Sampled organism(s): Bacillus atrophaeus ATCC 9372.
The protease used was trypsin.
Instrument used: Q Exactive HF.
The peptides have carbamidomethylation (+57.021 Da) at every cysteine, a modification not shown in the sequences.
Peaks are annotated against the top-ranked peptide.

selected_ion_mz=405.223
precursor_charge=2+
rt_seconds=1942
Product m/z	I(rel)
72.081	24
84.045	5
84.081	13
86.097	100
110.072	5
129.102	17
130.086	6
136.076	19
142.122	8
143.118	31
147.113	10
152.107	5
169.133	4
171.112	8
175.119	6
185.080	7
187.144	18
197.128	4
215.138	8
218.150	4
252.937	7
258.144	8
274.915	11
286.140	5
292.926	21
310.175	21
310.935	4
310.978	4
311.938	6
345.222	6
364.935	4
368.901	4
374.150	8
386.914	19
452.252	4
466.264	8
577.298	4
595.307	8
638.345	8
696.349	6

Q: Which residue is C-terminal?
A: Lysine, i.e. K.

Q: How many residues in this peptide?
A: Residues: 7.

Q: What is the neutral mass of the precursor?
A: The expression (m/z − 1.00728) × 2 evaluates to 808.431 Da.

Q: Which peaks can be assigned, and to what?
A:
86.10  immonium L/I
72.08  immonium V
310.18  y2
136.08  immonium Y
187.14  a2
129.10  y1-18
84.08  immonium K-17
147.11  y1
595.31  y5
466.26  y4
215.14  b2
696.35  y6
130.09  y1-17
286.14  internal EGV
84.05  immonium E-18
197.13  b2-18
577.30  y5-18

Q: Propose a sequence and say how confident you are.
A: LTEGVYK
Match probability: 99%

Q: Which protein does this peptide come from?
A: PadC (BATR1942_13925, A0ABN3ZHA9), residues 61 to 67.

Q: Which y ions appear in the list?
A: y1, y2, y4, y5 and y6.

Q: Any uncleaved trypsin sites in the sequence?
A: No missed sites.